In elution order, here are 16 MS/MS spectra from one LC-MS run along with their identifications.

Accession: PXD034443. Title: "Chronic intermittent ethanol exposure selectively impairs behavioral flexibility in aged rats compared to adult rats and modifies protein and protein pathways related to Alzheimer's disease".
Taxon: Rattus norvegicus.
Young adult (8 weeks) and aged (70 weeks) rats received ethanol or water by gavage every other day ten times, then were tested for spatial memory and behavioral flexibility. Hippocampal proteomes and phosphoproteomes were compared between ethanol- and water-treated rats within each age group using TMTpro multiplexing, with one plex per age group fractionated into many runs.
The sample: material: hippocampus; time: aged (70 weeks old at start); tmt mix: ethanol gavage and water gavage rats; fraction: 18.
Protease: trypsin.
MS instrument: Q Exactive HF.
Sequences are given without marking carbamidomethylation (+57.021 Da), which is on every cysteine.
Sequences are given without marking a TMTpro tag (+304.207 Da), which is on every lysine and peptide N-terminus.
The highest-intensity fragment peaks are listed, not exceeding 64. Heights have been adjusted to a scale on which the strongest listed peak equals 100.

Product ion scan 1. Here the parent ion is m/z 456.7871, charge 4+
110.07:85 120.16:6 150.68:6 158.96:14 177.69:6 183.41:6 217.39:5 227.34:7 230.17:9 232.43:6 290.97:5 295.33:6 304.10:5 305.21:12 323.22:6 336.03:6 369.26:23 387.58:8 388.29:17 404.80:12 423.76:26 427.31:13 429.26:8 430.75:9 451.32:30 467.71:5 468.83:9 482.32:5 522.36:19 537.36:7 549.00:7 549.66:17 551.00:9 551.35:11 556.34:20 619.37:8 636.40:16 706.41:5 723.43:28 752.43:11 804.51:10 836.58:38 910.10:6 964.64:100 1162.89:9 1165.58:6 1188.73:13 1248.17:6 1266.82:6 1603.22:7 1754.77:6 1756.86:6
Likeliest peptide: KVQHSNAK
Confidence: very high, 99%
Bond coverage: 7 of 7
Identified fragments:
- 964.64: b3
- 110.07: H immonium
- 836.58: b2
- 451.32: y1
- 723.43: y4
- 369.26: b1²⁺
- 522.36: y2
- 636.40: y3
- 1188.73: b5
- 305.21: cleaved tag
- 551.35: b4²⁺
- 430.75: y5²⁺
- 619.37: y3-NH3
- 706.41: y4-NH3

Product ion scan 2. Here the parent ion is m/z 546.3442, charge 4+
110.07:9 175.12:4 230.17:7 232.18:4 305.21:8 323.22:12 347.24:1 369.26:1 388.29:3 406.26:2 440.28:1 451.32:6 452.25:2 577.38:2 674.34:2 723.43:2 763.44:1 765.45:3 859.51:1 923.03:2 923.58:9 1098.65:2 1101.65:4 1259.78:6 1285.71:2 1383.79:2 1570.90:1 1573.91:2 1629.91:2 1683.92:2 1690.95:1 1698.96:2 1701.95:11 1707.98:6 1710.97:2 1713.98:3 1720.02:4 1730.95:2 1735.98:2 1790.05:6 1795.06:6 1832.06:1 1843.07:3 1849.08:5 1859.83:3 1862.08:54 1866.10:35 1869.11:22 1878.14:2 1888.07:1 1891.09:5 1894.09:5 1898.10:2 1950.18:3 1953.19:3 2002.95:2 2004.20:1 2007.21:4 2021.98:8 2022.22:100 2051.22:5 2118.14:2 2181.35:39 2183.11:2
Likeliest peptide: KADSSTTKK
Confidence: high, 90%
Bond coverage: 3 of 8
Identified fragments:
- 923.58: b3
- 305.21: cleaved tag
- 451.32: y1
- 1259.78: y6
- 723.43: y8²⁺
- 369.26: b1²⁺

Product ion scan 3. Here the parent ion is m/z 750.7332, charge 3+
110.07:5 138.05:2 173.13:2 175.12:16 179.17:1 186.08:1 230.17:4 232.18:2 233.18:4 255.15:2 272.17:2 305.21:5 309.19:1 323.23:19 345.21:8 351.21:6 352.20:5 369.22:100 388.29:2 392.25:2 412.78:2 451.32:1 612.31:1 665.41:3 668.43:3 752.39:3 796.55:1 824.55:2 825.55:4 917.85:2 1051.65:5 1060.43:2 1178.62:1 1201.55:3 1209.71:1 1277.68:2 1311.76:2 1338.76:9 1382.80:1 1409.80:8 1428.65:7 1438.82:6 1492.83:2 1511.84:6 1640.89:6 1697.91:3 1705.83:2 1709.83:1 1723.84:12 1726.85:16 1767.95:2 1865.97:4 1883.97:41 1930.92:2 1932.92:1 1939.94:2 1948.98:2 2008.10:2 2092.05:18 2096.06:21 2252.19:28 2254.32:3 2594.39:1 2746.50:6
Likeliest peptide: SKPEGTEATEGADPPR
Confidence: high, 90%
Bond coverage: 6 of 15
Identified fragments:
- 369.22: y3
- 175.12: y1
- 351.21: y3-H2O
- 352.20: y3-NH3
- 305.21: cleaved tag
- 392.25: b1
- 255.15: y2-NH3
- 272.17: y2
- 1492.83: b9-NH3
- 412.78: b2²⁺
- 824.55: b2
- 612.31: y6
- 796.55: a2

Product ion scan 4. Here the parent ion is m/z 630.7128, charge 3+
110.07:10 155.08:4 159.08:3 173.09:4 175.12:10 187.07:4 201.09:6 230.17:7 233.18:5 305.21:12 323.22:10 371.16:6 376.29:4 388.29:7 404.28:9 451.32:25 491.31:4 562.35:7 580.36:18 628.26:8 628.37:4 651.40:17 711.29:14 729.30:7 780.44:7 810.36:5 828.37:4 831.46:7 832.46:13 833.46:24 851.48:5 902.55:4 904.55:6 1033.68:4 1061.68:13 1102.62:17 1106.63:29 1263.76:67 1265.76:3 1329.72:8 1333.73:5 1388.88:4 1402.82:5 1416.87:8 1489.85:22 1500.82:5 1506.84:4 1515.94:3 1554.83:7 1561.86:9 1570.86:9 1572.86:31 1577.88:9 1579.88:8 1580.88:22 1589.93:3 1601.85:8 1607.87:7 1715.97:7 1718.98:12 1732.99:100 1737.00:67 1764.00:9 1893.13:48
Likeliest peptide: VSHKPSGLVMAR
Confidence: high, 90%
Bond coverage: 5 of 11
Identified fragments:
- 651.40: b7²⁺
- 305.21: cleaved tag
- 175.12: y1
- 110.07: H immonium
- 404.28: b1
- 628.37: b3
- 491.31: b2
- 376.29: a1

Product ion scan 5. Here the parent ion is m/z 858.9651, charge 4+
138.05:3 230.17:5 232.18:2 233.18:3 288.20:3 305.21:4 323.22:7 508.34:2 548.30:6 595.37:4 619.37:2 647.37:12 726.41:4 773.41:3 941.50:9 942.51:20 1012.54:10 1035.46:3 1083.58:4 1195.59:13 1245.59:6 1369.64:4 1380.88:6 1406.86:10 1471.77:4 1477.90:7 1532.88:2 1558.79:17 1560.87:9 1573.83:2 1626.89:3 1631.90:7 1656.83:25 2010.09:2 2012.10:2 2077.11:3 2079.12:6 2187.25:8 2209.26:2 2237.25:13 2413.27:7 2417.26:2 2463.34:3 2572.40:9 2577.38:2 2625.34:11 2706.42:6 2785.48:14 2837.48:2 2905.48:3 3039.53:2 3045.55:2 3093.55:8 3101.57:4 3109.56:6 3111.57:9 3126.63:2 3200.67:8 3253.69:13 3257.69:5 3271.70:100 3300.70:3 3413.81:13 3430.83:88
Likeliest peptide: NEVPEEQDQKKPENEMSGK
Confidence: high, 90%
Bond coverage: 7 of 18
Identified fragments:
- 1195.59: y8
- 647.37: b3
- 1245.59: b8
- 548.30: b2
- 305.21: cleaved tag
- 595.37: y3
- 726.41: y4
- 508.34: y2
- 619.37: a3

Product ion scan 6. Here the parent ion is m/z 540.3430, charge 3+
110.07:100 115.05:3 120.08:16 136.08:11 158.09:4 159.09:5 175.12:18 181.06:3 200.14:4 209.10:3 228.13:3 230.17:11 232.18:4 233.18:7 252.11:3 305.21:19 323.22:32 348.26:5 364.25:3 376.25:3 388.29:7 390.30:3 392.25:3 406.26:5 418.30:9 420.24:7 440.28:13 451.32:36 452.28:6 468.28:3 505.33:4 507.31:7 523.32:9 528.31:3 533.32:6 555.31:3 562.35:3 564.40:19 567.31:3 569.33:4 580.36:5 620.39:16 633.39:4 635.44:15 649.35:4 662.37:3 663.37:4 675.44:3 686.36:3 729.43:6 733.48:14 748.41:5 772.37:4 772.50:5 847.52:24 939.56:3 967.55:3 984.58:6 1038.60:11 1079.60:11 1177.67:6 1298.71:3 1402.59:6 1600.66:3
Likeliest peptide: TTLLNHALK
Confidence: very high, 99%
Bond coverage: 8 of 8
Identified fragments:
- 110.07: H immonium
- 451.32: y1
- 847.52: b5
- 305.21: cleaved tag
- 564.40: y2
- 620.39: b3
- 635.44: y3
- 733.48: b4
- 1038.60: b7-NH3
- 507.31: b2
- 984.58: b6
- 772.50: y4
- 406.26: b1
- 200.14: internal LN-CO
- 967.55: b6-NH3
- 209.10: internal HA
- 528.31: b7²⁺
- 228.13: internal LN
- 252.11: internal NH

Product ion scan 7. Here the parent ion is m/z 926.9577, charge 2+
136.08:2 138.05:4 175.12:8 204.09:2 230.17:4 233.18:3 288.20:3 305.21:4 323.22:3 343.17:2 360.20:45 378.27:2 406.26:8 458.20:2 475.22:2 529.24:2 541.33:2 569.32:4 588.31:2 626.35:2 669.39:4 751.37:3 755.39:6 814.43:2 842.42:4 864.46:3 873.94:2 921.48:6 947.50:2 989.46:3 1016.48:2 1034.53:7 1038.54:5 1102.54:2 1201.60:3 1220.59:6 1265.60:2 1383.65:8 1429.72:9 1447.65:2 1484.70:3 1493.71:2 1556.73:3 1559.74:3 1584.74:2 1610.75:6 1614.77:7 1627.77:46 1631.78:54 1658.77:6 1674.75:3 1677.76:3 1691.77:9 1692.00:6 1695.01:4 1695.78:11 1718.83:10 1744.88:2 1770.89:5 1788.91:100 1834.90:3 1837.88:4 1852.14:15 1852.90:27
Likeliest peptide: TYGESM(ox)LYLDGQR
Confidence: very high, 99%
Bond coverage: 11 of 12
Identified fragments:
- 360.20: y3
- 1852.90: p
- 1429.72: b10-CH4SO
- 1383.65: y12-CH4SO
- 175.12: y1
- 406.26: b1
- 1034.53: y9-CH4SO
- 755.39: b4
- 1220.59: y11-CH4SO
- 1038.54: b7-CH4SO
- 842.42: b5
- 569.32: b2
- 305.21: cleaved tag
- 1201.60: b8-CH4SO
- 864.46: y7
- 989.46: b6
- 751.37: y6
- 626.35: b3
- 1102.54: b7
- 814.43: a5
- 343.17: y3-NH3
- 1493.71: b10
- 475.22: y4
- 136.08: Y immonium
- 588.31: y5
- 541.33: a2
- 378.27: a1
- 947.50: y8-CH4SO
- 1265.60: b8
- 458.20: y4-NH3
- 1447.65: y12

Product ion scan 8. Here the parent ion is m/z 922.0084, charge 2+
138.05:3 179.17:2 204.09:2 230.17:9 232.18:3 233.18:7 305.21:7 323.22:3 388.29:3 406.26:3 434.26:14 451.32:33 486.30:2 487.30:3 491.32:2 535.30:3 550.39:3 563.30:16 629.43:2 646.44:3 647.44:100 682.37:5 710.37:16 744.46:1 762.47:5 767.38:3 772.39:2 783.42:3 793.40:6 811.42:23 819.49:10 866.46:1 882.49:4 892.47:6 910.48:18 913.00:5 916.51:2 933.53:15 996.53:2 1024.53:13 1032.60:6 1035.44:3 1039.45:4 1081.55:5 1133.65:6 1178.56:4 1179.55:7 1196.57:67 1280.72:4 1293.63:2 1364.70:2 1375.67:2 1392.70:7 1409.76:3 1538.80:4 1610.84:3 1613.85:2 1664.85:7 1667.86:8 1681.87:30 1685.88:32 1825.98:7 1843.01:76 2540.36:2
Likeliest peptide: EEFTVNGDPVK
Confidence: very high, 99%
Bond coverage: 10 of 10
Identified fragments:
- 647.44: y3
- 1843.01: p
- 1196.57: b8
- 451.32: y1
- 811.42: b4
- 910.48: b5
- 710.37: b3
- 563.30: b2
- 933.53: y6
- 434.26: b1
- 1024.53: b6
- 819.49: y5
- 305.21: cleaved tag
- 1392.70: b10
- 1179.55: b8-NH3
- 892.47: b5-H2O
- 1133.65: y8
- 1032.60: y7
- 793.40: b4-H2O
- 1081.55: b7
- 682.37: a3
- 913.00: p-H2O²⁺
- 762.47: y4
- 882.49: a5
- 1178.56: b8-H2O
- 1280.72: y9
- 550.39: y2
- 783.42: a4
- 1409.76: y10
- 535.30: a2
- 406.26: a1
- 1293.63: b9
- 916.51: y6-NH3
- 1364.70: a10
- 996.53: a6
- 1375.67: b10-NH3
- 629.43: y3-H2O
- 744.46: y4-H2O

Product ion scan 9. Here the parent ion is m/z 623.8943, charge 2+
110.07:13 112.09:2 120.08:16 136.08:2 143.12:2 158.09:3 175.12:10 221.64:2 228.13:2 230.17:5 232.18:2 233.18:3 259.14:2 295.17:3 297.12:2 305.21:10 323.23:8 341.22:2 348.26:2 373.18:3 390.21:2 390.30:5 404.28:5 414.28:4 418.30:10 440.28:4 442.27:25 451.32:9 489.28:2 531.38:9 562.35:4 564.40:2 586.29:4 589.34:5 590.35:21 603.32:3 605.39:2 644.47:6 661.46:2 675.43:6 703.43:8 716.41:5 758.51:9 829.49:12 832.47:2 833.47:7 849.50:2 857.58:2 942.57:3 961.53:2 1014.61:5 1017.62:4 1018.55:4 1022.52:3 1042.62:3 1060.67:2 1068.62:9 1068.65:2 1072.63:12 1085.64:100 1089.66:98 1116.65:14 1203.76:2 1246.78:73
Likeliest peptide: IIINVGGTR
Confidence: high, 90%
Bond coverage: 6 of 8
Identified fragments:
- 1246.78: p
- 829.49: y8
- 305.21: cleaved tag
- 418.30: b1
- 175.12: y1
- 758.51: b4
- 531.38: b2
- 644.47: b3
- 716.41: y7
- 390.30: a1
- 586.29: y6-NH3
- 158.09: y1-NH3
- 603.32: y6
- 373.18: y4-NH3
- 857.58: b5
- 489.28: y5
- 390.21: y4
- 259.14: y2-NH3
- 112.09: R-NH3 immonium

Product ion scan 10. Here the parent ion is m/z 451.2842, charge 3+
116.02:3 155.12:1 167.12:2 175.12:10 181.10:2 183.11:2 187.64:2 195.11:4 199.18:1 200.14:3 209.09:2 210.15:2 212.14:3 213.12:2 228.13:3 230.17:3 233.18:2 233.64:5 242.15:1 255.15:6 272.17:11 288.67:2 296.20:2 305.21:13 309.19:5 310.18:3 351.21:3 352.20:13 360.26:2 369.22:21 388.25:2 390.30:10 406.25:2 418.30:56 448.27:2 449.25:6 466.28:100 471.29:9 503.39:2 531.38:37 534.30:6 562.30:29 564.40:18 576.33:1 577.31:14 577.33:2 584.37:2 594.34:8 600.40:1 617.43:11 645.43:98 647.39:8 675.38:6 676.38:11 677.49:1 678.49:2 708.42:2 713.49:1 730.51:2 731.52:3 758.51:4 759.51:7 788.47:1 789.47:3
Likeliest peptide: LLNIQPPPR
Confidence: very high, 99%
Bond coverage: 8 of 8
Identified fragments:
- 466.28: y4
- 645.43: b3
- 418.30: b1
- 531.38: b2
- 369.22: y3
- 577.31: y5-NH3
- 352.20: y3-NH3
- 305.21: cleaved tag
- 617.43: a3
- 272.17: y2
- 390.30: a1
- 175.12: y1
- 594.34: y5
- 449.25: y4-NH3
- 255.15: y2-NH3
- 233.64: y4²⁺
- 758.51: b4
- 195.11: internal PP
- 351.21: y3-H2O
- 228.13: internal LN
- 200.14: internal LN-CO
- 503.39: a2
- 448.27: y4-H2O
- 730.51: a4
- 167.12: internal PP-CO
- 242.15: internal IQ

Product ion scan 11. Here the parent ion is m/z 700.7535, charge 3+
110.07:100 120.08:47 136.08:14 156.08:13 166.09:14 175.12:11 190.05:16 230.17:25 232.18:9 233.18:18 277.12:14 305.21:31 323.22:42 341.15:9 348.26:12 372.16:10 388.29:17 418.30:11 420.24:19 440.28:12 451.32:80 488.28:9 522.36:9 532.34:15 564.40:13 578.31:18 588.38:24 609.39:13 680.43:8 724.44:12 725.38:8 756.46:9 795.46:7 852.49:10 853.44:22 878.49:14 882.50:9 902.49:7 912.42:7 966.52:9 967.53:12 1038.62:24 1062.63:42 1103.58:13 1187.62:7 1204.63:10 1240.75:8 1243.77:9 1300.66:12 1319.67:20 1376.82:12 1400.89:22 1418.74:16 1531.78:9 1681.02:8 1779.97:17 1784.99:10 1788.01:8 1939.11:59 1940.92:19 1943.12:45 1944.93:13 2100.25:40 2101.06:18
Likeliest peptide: DWKPLQCLK
Confidence: very high, 99%
Bond coverage: 6 of 8
Identified fragments:
- 451.32: y1
- 1062.63: y6
- 2100.25: p
- 305.21: cleaved tag
- 1038.62: b3
- 420.24: b1
- 564.40: y2
- 1376.82: b6
- 724.44: y3
- 852.49: y4
- 1681.02: y8

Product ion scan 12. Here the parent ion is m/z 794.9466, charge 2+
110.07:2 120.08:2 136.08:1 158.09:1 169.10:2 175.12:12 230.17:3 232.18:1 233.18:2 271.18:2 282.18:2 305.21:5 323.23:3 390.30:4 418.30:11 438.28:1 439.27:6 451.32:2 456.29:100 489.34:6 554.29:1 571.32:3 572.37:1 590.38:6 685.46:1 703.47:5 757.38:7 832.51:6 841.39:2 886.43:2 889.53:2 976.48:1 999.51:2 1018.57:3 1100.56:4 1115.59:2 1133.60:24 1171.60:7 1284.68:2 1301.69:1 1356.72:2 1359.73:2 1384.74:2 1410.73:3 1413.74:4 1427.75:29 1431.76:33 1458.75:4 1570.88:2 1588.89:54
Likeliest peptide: LATLEGEDPALR
Confidence: very high, 99%
Bond coverage: 10 of 11
Identified fragments:
- 456.29: y4
- 1588.89: p
- 1133.60: b8
- 175.12: y1
- 418.30: b1
- 1171.60: y11
- 757.38: y7
- 832.51: b5
- 489.34: b2
- 439.27: y4-NH3
- 590.38: b3
- 703.47: b4
- 305.21: cleaved tag
- 390.30: a1
- 1100.56: y10
- 1018.57: b7
- 571.32: y5
- 169.10: internal PA
- 271.18: y2-NH3
- 886.43: y8
- 999.51: y9
- 1115.59: b8-H2O
- 889.53: b6
- 282.18: internal PAL
- 158.09: y1-NH3
- 685.46: b4-H2O
- 1301.69: b10
- 438.28: y4-H2O
- 572.37: b3-H2O
- 554.29: y5-NH3

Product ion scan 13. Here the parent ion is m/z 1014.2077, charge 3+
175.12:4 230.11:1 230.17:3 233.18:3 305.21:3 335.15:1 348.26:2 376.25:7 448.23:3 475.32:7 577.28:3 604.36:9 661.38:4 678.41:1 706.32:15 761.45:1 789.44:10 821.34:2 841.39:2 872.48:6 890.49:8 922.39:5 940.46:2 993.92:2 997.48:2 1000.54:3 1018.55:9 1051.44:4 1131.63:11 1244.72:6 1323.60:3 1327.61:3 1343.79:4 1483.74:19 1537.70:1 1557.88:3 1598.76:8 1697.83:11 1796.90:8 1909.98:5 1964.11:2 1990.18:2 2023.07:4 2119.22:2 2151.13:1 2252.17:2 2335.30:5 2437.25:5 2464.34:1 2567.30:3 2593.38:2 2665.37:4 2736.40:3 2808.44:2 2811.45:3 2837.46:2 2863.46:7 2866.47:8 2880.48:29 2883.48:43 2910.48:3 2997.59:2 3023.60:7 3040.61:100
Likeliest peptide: AVEGQTQLLVVDKETDEELCR
Confidence: very high, 99%
Bond coverage: 20 of 20
Identified fragments:
- 3040.61: p
- 1483.74: y9
- 706.32: y5
- 1131.63: b8
- 1697.83: y11
- 789.44: b5
- 1018.55: b7
- 604.36: b3
- 890.49: b6
- 1796.90: y12
- 1598.76: y10
- 376.25: b1
- 475.32: b2
- 872.48: b6-H2O
- 1244.72: b9
- 1909.98: y13
- 922.39: y7
- 2335.30: b16
- 2437.25: y18
- 1051.44: y8
- 2665.37: y20
- 1343.79: b10
- 661.38: b4
- 2023.07: y14
- 175.12: y1
- 1000.54: b7-H2O
- 577.28: y4
- 448.23: y3
- 1557.88: b12
- 305.21: cleaved tag
- 2119.22: b14
- 2252.17: y16
- 821.34: y6
- 1990.18: b13
- 348.26: a1
- 2593.38: b18
- 230.11: internal QT
- 335.15: y2
- 761.45: a5
- 2151.13: y15
- 2464.34: b17

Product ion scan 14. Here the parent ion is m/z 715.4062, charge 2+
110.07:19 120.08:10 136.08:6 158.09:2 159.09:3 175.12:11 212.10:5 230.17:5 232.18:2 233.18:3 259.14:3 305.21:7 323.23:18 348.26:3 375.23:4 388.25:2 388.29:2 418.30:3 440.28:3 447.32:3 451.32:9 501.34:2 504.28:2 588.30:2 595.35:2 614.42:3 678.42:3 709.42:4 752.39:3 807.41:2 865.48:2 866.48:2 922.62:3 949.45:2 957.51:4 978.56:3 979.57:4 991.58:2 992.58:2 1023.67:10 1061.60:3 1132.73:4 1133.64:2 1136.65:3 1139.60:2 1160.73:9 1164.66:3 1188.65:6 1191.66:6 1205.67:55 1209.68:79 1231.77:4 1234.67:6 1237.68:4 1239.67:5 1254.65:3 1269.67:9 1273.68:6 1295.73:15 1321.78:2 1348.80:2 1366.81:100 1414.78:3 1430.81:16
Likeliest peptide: M(ox)LLFTEVTR
Confidence: high, 90%
Bond coverage: 6 of 8
Identified fragments:
- 175.12: y1
- 120.08: F immonium
- 305.21: cleaved tag
- 1237.68: b8-H2O
- 375.23: y3
- 614.42: b3-CH4SO
- 752.39: y6
- 678.42: b3
- 259.14: y2-NH3
- 978.56: y8
- 992.58: b6-CH4SO 13C
- 588.30: y5-NH3
- 501.34: b2-CH4SO
- 158.09: y1-NH3
- 991.58: b6-CH4SO
- 504.28: y4
- 865.48: y7

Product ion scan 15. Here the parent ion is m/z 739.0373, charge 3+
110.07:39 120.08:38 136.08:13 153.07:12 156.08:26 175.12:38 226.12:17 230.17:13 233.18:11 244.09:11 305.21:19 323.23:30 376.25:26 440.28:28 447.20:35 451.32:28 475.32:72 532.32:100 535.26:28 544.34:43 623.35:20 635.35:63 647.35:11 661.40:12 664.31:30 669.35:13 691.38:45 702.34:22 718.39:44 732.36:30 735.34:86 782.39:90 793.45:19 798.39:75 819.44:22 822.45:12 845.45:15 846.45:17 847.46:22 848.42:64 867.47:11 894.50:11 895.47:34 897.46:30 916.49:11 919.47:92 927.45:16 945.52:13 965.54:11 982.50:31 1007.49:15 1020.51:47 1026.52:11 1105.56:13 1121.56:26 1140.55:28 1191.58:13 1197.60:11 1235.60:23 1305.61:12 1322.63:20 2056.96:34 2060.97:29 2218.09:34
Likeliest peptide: YSNEVQDMVLSNAVADR
Confidence: high, 90%
Bond coverage: 7 of 16
Identified fragments:
- 798.39: b4
- 175.12: y1
- 732.36: y7
- 897.46: b5
- 440.28: a1
- 1140.55: b7
- 305.21: cleaved tag
- 845.45: y8
- 136.08: Y immonium
- 669.35: b3

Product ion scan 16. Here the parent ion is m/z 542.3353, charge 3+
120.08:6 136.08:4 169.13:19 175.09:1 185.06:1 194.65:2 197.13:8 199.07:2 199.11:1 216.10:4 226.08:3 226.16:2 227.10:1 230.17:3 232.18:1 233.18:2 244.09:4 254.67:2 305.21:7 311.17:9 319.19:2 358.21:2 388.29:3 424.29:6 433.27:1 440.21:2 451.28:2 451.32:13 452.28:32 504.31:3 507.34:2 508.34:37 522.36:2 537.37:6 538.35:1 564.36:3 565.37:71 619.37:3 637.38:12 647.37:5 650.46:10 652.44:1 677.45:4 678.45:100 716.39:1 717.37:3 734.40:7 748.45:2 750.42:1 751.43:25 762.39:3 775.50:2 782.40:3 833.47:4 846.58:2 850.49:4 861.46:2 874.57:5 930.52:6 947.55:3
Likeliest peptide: FLLPVNEGK
Confidence: very high, 99%
Bond coverage: 8 of 8
Identified fragments:
- 678.45: b3
- 565.37: b2
- 508.34: y2
- 452.28: b1
- 751.43: y4
- 169.13: internal PV-CO
- 451.32: y1
- 637.38: y3
- 650.46: a3
- 311.17: internal PVN
- 197.13: internal PV
- 734.40: y4-NH3
- 305.21: cleaved tag
- 537.37: a2
- 930.52: y6-NH3
- 120.08: F immonium
- 424.29: a1
- 874.57: b5
- 850.49: y5
- 216.10: internal NE-CO
- 244.09: internal NE
- 833.47: y5-NH3
- 619.37: y3-H2O
- 947.55: y6
- 226.08: internal NE-H2O
- 319.19: y3²⁺
- 440.21: internal PVNE
- 775.50: b4
- 846.58: a5
- 254.67: y2²⁺
- 226.16: y1²⁺